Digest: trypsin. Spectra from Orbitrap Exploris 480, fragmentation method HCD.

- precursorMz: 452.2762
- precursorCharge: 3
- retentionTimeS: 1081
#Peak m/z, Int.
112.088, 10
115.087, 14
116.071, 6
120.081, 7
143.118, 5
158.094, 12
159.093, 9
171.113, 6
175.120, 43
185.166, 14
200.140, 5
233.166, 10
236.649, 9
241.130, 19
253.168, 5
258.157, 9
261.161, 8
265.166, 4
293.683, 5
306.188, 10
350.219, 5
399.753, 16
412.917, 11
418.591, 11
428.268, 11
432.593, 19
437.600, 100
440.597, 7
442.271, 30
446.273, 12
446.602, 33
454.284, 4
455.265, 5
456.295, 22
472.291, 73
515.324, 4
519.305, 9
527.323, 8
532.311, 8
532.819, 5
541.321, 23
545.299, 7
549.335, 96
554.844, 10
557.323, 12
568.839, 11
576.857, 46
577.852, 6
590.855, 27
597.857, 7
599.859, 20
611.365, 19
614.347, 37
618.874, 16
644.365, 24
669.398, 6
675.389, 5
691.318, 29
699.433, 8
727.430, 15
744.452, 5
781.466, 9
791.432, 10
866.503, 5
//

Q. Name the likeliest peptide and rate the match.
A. {"TRWLGIRPTVR": "99%"}

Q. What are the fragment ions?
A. 112.088 immonium R-NH3; 143.118 LG-CO internal; 158.094 y1-NH3+; 159.093 immonium W; 171.113 LG internal; 175.120 y1+; 236.649 y4++; 241.130 b2-NH3+; 258.157 b2+; 306.188 y5-NH3++; 399.753 y7++; 418.591 y10+++; 442.271 b7++; 446.273 parent-H2O+++; 446.602 parent-NH3+++; 454.284 y4-H2O+; 455.265 y4-NH3+; 456.295 y8++; 472.291 y4+; 532.311 b9-H2O++; 541.321 b9++; 549.335 y9++; 557.323 b4+; 590.855 b10++; 611.365 y5-NH3+; 614.347 b5+; 618.874 y10-NH3++; 699.433 a6+; 727.430 b6+; 781.466 y7-NH3+; 866.503 b7-NH3+